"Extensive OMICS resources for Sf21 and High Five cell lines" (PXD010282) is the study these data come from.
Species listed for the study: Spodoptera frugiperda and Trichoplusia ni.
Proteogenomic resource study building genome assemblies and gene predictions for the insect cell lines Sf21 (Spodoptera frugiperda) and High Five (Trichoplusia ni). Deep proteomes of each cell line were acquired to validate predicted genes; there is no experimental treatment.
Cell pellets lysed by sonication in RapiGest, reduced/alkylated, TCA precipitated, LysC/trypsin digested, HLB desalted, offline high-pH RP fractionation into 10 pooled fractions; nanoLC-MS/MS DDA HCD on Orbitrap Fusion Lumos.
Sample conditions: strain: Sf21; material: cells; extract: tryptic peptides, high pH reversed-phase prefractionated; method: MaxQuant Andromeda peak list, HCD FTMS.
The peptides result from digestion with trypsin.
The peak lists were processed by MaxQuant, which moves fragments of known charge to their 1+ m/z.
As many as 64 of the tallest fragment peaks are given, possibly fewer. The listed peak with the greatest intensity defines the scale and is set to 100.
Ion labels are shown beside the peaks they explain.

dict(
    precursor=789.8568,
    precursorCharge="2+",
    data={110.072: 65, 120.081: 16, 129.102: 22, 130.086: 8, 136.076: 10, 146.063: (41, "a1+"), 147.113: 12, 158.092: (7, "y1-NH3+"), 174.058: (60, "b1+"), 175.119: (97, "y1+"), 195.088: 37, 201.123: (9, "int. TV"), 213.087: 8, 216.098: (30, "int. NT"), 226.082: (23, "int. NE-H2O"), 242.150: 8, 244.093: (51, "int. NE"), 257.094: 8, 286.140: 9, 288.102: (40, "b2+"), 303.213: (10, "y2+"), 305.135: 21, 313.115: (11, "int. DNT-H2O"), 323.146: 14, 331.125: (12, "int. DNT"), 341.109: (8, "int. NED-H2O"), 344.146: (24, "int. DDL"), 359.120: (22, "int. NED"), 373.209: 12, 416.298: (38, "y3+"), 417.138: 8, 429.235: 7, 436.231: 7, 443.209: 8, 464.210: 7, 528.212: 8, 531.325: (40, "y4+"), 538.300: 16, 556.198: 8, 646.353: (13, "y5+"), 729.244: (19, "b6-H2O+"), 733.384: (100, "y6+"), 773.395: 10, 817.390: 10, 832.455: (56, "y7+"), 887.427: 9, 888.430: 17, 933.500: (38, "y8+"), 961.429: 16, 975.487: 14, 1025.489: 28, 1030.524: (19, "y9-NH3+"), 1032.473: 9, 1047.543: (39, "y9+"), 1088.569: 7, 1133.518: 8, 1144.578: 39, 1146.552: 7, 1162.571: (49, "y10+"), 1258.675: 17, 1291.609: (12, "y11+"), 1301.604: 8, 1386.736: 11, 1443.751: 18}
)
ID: (ac)-MNEDNTVSDDLKR
Match probability: 99%
Mass error: -0.1 ppm
Bonds covered: 12 of 12
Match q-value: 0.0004
Neutral mass: 1577.699 Da
Residues whose order the peaks leave open: none